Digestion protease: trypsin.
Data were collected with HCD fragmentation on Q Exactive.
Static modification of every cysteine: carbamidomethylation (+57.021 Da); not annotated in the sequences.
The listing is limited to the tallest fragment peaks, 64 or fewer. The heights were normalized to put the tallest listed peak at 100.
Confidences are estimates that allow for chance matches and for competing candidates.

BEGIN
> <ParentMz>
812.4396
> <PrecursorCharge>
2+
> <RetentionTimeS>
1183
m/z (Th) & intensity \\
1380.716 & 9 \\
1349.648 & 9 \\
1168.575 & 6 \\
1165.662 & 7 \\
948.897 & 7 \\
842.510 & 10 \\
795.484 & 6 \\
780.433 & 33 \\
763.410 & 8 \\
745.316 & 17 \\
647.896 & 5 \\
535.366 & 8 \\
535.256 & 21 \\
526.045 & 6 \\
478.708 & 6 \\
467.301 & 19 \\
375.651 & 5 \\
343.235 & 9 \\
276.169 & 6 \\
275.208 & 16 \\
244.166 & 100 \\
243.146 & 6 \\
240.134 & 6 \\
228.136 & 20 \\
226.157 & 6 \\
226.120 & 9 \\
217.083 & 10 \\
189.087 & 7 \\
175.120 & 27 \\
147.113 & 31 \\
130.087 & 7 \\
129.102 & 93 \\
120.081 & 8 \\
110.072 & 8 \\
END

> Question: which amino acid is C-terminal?
K = lysine.

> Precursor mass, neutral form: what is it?
By the relation M = (m/z − 1.00728) × 2, M is 1622.865 Da.

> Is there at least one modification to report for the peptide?
Negative.

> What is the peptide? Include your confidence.
1. SENKGNDPNIVIVPK (99%)

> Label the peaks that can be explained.
y1-H2O 129.102
y1-NH3 130.087
y1 147.113
a2 189.087
b2 217.083
y2-H2O 226.157
int NI 228.136
int NK 243.146
y2 244.166
y3 343.235
b9²⁺ 478.708
b10²⁺ 535.256
b7 745.316
y11 1165.662
b11 1168.575
b13 1380.716

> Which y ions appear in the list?
y1, y2, y3 and y11.

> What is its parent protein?
Protein PRRC2B (PRRC2B, Q5JSZ5), residues 68 to 82.

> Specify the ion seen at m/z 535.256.
m/z 535.256 is assigned as b10²⁺, that is, the first 10 residues (SENKGNDPNI), charge 2+.